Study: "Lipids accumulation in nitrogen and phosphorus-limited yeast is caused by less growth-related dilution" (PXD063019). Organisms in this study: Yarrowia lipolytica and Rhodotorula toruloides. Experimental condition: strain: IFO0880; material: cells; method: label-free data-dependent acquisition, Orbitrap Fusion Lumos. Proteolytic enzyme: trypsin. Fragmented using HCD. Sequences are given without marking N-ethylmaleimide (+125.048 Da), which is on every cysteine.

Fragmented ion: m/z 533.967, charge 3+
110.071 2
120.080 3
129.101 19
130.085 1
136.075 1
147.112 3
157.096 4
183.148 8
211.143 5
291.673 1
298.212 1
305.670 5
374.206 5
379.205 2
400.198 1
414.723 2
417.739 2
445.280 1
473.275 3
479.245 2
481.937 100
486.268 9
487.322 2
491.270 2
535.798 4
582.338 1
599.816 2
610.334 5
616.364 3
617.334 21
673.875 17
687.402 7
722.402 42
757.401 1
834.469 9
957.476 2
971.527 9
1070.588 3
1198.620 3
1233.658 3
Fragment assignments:
Imm-H 110.07
Imm-F 120.08
a2 129.10
y1-17 130.09
Imm-Y 136.08
y1 147.11
b2 157.10
int(PL-28) 183.15
int(PL) 211.14
int(PLY) 374.21
int(YVH) 400.20
y8^2+ 417.74
int(VPLY) 473.28
y13^3+ 481.94
y9^2+ 486.27
y5 487.32
y10^2+ 535.80
int(PLYVH) 610.33
y6 616.36
y11^2+ 617.33
y12^2+ 673.88
y7 687.40
y13^2+ 722.40
int(PLYVHF) 757.40
y8 834.47
y9 971.53
y10 1070.59
y11 1233.66
Possible peptides:
1. GVPLYVHFAELAGVK - 99%
Modifications: none
Explained intensity: 92%
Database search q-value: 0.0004
Residues the ladder does not order: G1-V2, L11-V14